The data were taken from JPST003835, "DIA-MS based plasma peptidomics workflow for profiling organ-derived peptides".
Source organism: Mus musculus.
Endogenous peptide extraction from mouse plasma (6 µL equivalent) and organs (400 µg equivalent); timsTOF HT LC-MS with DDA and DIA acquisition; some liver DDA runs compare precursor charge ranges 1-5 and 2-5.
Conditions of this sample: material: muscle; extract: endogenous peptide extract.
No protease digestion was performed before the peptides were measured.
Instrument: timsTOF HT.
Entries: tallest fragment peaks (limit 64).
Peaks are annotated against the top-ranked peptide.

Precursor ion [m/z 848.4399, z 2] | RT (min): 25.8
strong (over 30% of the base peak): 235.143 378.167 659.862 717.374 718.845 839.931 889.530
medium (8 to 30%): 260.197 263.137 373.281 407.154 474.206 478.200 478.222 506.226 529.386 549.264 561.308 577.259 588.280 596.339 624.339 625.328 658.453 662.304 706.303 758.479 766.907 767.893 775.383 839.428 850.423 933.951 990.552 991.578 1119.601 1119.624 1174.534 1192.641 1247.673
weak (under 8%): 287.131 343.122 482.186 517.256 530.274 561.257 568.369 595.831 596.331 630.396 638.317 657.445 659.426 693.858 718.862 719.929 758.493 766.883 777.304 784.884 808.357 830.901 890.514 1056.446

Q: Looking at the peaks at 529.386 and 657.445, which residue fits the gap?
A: Here the gap is 128.059, a match for glutamine (Q) with its residue mass of 128.059.

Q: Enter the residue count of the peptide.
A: Number of residues: 15.

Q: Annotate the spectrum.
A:
y2 +LK 260.197
y3 +L 373.281
y4 +R 529.386
y5 +Q 657.445
y6 +T 758.493
y7 +M 889.530
y9 +ET 1119.624
y10++ +A 595.831
y11 +G 1247.673
y11++ 624.339
y12++ +A 659.862
y13++ +D 717.374
y14++ +V 766.907
b2 +YV 263.137
b3 +D 378.167
b5 +AG 506.226
b6 +A 577.259
b7 +E 706.303
b12++ 662.304
b13++ +L 718.845
b14++ +L 775.383
b14-NH3++ 766.883
a2 235.143
a6 549.264
precursor-H2O++ 839.428
precursor-NH3++ 839.931
internal MTQR 517.256
y10++ iso1 596.331

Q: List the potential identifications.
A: YVDAGAETMTQRLLK, 99%

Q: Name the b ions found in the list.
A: b2, b3, b5, b6, b7, b12, b13 and b14.

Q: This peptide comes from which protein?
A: Adenylate kinase isoenzyme 1 (Ak1, Q9R0Y5), residues 117 to 131.

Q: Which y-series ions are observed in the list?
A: y2, y3, y4, y5, y6, y7, y9, y10, y11, y12, y13 and y14.